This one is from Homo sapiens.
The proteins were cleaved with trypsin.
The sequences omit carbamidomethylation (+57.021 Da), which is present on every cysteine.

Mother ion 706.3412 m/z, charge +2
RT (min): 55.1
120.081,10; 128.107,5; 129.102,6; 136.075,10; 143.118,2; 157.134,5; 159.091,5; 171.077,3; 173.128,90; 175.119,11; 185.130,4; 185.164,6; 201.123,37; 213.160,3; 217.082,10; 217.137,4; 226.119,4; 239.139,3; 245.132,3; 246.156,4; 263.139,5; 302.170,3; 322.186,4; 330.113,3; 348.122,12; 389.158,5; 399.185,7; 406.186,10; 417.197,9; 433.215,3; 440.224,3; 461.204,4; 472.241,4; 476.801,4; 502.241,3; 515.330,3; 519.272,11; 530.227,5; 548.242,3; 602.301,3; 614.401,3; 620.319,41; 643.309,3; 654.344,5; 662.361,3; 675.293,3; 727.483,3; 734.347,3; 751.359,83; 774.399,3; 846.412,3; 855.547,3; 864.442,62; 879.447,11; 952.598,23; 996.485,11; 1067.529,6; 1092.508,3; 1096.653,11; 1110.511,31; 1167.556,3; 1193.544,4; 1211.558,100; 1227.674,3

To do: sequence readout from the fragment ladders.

A neutral mass of 1410.668 Da follows from the precursor at m/z 706.3412 with charge 2+.

For the y series, read from the C-terminus and start from water plus a proton (19.018):
y1 175.119: +156.101 = R
y2 246.156: +71.037 = A
y3 406.186: +160.030 = C(+57.02)
y4 519.272: +113.086 = L/I
y5 620.319: +101.047 = T
y6 751.359: +131.040 = M
y7 864.442: +113.083 = L/I
y9 1110.511: +246.069 = tentatively D + M, order unknown
y10 1211.558: +101.047 = T
MH+ minus the last y ion: 200.12 = tentatively L/I + S, or T + V, order unknown

The b ladder begins at 1.007 (a proton) and is read from the N-terminus:
b2 201.123: +200.116 = tentatively L/I + S, or T + V, order unknown
b3 302.170: +101.047 = T
b4 417.197: +115.027 = D
b5 548.242: +131.045 = M

What the steps support is (200.116 Da)TDMLMTLCAR; they leave the rest open. Mass does not tell L from I, so L stands for either.

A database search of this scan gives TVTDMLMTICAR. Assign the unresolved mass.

- TV: calculated 200.116, observed 200.116
Total: 1410.667 Da calculated, 1410.668 Da from the precursor.

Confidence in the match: 0.99
Assignments: 175.119: y1; 246.156: y2; 406.186: y3; 519.272: y4; 620.319: y5; 751.359: y6; 864.442: y7; 1110.511: y9; 1211.558: y10; 201.123: b2; 302.170: b3; 417.197: b4; 548.242: b5; 389.158: y3-NH3; 502.241: y4-NH3; 1092.508: y9-H2O; 1193.544: y10-H2O; 399.185: b4-H2O; 530.227: b5-H2O; 643.309: b6-H2O; 173.128: a2; 217.082: int. TD; 217.137: int. ML-CO; 245.132: int. ML; 330.113: int. TDM-H2O; 348.122: int. TDM; 461.204: int. TDML
Apparently also in the isolation window: ALMGSPQLVAAVVR, 2+, precursor 706.41. Ions: 185.130: b2; 515.330: y5; 614.401: y6; 727.483: y7; 855.547: y8; 952.598: y9; 1096.653: y11